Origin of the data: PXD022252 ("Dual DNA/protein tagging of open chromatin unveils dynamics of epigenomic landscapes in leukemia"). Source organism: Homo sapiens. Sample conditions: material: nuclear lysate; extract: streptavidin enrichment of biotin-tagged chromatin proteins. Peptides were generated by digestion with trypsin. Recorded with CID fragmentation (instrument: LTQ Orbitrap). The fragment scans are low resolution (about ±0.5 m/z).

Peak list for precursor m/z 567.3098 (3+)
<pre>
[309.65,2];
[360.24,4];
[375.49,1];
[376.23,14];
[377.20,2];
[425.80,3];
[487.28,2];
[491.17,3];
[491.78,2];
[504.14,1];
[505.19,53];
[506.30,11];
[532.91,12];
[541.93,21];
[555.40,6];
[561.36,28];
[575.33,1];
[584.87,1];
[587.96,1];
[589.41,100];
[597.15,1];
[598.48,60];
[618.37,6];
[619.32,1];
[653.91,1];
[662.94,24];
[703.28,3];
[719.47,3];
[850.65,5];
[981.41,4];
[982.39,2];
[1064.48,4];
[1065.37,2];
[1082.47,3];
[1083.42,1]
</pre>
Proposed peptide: (tmt)-NVEMFMTIEK(tmt) (99%)
Calculated mass: 1698.9090 Da; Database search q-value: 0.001; Taxon: Homo sapiens; Neutral mass: 1698.908 Da; Stretches of unproven order: N1-M4, F5-M6
Peaks accounted for: b8-H2O^2+ 589.41, b8^2+ 598.48, y2 505.19, precursor-H2O^3+ 561.36, b9^2+ 662.94, b7^2+ 541.93, y1 376.23, b7-H2O^2+ 532.91, y2 iso1 506.30, b3-NH3 555.40, y3 618.37, b6 981.41, b7-H2O 1064.48, y4^2+ 360.24, b7 1082.47, y4 719.47, b6^2+ 491.17, b4 703.28, b7-H2O iso1 1065.37, b6 iso1 982.39, y1 iso1 377.20, b7 iso1 1083.42, y3 iso1 619.32